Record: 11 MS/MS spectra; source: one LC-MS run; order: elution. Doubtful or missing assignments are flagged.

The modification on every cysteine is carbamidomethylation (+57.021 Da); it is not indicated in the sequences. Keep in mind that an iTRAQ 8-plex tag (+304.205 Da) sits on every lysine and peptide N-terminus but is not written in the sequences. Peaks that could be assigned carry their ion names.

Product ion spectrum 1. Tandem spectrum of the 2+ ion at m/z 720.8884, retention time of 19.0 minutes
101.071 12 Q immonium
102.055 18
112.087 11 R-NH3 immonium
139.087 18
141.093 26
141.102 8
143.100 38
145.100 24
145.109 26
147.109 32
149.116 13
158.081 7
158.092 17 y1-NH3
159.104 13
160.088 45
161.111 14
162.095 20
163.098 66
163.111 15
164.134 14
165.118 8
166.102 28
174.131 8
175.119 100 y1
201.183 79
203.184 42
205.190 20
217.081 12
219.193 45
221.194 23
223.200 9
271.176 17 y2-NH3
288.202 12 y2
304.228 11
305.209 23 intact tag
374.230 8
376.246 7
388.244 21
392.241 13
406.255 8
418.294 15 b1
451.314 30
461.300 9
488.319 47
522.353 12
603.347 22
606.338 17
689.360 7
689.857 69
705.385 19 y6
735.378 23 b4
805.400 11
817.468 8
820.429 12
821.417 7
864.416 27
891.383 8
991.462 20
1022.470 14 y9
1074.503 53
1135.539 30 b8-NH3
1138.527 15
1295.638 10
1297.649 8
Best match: LSDDTSQTIR selected as M+1
Match confidence: confident

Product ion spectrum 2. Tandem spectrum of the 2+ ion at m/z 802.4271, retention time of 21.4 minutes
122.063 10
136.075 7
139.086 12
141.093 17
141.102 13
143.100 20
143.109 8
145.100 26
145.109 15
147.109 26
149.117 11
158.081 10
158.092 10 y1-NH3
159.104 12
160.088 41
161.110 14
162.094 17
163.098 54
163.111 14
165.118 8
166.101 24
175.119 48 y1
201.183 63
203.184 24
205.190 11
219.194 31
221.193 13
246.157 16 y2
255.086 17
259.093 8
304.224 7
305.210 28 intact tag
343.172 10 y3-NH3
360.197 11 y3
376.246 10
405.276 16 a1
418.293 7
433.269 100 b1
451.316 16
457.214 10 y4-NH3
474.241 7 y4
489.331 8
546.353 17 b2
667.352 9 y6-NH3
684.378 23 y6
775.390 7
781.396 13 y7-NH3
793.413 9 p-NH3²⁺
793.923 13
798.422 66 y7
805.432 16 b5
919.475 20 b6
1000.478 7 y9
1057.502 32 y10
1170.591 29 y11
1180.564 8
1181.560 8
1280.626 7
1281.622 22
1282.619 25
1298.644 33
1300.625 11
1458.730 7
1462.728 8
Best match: QLGSDNPLNNAR selected as M+1
Match confidence: confident

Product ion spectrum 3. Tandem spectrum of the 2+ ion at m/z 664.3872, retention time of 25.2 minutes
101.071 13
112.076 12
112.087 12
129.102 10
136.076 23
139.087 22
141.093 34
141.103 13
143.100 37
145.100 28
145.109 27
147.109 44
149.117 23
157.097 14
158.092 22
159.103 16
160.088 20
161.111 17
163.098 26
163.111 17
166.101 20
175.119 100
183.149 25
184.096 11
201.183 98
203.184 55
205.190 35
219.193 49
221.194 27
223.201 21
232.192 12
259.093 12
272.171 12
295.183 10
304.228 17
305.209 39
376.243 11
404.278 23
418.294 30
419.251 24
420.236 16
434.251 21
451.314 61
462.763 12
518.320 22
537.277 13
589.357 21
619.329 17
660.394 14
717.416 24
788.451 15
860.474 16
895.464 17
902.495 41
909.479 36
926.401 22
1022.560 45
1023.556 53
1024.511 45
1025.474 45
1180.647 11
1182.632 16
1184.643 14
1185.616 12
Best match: unidentified

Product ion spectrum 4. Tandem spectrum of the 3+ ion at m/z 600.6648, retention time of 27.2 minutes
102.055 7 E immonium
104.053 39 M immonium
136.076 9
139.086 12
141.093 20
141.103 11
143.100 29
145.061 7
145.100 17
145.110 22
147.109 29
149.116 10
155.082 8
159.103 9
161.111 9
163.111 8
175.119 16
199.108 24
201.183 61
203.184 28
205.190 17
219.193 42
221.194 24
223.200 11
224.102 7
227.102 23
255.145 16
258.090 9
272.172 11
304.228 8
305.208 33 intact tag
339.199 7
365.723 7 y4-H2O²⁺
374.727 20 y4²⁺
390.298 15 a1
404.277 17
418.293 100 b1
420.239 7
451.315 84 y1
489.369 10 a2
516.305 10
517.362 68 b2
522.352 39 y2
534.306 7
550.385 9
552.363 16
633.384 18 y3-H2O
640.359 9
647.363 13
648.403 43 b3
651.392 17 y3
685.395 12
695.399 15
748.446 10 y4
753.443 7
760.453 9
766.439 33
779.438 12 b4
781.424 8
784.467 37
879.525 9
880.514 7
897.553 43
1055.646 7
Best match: LVMMTN(+0.98)GPEAK
Match confidence: fairly confident

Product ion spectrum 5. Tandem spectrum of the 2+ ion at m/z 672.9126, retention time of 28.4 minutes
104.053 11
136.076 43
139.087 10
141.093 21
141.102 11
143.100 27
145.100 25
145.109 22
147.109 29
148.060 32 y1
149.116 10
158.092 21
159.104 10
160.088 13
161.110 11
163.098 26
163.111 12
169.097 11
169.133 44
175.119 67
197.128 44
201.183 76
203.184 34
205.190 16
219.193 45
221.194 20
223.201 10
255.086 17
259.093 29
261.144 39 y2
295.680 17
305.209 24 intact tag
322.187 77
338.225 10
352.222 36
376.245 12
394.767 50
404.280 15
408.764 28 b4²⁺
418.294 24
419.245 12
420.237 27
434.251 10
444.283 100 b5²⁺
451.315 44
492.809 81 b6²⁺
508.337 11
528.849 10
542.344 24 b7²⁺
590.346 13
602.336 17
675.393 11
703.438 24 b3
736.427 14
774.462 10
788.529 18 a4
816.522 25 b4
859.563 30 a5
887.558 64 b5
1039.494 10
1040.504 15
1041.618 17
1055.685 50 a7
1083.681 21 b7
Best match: RELIAPVIE selected as M+1
Match confidence: confident

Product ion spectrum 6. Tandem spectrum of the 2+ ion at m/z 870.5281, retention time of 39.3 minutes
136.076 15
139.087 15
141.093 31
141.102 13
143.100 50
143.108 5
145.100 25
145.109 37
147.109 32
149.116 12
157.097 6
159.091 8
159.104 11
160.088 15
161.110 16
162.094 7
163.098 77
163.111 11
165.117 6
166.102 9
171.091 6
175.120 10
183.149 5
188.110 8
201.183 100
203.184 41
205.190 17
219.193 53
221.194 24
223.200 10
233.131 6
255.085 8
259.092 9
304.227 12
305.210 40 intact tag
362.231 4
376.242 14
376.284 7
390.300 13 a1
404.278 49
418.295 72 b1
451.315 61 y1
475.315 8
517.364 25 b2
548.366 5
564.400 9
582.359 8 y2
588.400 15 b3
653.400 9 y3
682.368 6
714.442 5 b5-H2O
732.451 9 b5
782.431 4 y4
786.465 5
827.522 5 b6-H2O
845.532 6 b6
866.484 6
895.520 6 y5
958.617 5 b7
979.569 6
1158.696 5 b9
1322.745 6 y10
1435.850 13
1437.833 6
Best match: IVAGSILEAMK
Match confidence: confident

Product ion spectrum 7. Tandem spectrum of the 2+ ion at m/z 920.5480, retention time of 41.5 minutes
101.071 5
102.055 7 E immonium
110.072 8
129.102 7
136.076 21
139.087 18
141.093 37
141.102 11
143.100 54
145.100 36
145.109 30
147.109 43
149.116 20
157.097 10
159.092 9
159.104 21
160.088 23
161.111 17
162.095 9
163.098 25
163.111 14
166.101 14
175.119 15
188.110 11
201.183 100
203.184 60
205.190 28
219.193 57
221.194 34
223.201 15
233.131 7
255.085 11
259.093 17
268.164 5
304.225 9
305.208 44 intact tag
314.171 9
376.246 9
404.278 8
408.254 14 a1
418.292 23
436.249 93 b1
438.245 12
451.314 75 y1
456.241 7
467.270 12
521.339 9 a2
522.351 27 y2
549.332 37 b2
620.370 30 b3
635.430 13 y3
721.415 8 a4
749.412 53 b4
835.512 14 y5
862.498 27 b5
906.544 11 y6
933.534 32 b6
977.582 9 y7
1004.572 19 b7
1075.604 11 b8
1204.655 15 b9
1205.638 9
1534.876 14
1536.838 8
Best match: MLAELAAAEIAK selected as M+1
Match confidence: confident

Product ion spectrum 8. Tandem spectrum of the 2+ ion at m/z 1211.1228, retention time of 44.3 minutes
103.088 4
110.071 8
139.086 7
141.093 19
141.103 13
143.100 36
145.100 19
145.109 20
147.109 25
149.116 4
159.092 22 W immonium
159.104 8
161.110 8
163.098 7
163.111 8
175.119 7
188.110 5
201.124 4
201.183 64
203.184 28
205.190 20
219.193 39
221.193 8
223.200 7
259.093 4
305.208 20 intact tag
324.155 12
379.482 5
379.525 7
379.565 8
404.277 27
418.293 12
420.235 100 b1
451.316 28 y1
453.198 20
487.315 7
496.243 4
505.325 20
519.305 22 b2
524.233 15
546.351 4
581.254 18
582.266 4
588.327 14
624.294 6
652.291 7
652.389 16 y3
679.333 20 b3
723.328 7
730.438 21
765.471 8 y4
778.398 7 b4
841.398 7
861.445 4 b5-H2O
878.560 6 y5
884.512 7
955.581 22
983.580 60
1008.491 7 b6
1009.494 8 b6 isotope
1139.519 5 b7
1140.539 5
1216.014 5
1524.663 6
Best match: DVCVTEMESWILSNK selected as M+2
Match confidence: confident

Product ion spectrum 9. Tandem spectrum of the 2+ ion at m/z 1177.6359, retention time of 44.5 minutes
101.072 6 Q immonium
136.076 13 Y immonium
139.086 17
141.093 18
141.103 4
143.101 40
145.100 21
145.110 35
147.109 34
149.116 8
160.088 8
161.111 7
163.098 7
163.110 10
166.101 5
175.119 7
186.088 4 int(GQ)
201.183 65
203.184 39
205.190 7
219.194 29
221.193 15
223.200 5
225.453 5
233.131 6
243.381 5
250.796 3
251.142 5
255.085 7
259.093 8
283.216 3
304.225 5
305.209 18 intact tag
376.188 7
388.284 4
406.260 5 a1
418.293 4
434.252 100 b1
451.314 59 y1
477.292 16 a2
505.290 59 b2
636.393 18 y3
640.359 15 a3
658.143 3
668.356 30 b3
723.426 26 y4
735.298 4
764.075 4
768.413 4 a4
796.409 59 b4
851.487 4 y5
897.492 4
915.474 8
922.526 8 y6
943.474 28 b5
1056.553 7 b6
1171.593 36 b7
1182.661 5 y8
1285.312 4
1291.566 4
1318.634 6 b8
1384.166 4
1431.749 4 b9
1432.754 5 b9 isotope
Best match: EAYQFIDFLAQSGQK selected as M+1
Match confidence: confident

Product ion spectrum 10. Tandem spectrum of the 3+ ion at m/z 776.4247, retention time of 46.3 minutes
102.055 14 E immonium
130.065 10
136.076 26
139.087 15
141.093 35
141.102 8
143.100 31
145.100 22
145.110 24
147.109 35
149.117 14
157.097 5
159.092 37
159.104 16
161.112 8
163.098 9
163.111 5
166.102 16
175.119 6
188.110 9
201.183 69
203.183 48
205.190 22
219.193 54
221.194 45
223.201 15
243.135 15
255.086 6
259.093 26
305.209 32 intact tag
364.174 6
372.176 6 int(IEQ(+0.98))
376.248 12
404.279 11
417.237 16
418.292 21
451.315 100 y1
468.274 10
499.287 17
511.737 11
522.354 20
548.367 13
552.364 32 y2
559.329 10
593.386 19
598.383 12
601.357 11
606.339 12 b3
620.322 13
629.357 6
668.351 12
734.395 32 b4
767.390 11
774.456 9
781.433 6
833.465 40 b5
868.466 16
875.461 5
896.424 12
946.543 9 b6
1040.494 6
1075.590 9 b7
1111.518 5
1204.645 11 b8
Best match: TAEQVIEQ(+0.98)LCANLTK
Match confidence: tentative
Could also be: TAEQVIEQLCAN(+0.98)LTK [doubtful]

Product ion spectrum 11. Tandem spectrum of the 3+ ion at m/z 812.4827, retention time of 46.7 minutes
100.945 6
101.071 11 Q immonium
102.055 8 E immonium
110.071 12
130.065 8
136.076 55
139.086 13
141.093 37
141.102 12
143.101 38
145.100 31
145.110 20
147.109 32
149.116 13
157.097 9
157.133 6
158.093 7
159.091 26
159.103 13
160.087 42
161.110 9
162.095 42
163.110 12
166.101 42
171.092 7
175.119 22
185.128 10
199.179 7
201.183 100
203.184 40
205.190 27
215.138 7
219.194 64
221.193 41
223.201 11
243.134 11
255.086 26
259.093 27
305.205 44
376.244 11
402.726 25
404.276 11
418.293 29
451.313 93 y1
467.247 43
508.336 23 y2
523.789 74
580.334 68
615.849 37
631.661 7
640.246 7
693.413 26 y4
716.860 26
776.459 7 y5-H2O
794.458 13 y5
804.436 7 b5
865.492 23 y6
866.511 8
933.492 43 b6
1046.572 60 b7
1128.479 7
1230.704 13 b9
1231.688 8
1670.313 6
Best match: NLSNAELLAILLATGQGK selected as M+1
Match confidence: confident

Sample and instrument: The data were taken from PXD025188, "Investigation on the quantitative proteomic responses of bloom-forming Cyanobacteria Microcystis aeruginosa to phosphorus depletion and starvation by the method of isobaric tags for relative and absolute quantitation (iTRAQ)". The sample derives from Microcystis aeruginosa. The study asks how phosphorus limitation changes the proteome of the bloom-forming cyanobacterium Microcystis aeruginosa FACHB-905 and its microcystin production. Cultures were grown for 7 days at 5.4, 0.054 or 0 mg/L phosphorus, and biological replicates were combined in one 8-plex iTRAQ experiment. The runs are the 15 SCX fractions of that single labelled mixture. Sample details: strain: FACHB-905; material: cells; medium: BG-11 with varied phosphorus; time: 7 days; mixed conditions: phosphorus 5.4 mg/L (2 replicates), 0.054 mg/L (3 replicates), 0 mg/L (3 replicates); fraction: SCX fraction 5. The protease here was trypsin. Fragmentation was carried out by HCD, with Q Exactive HF as the instrument.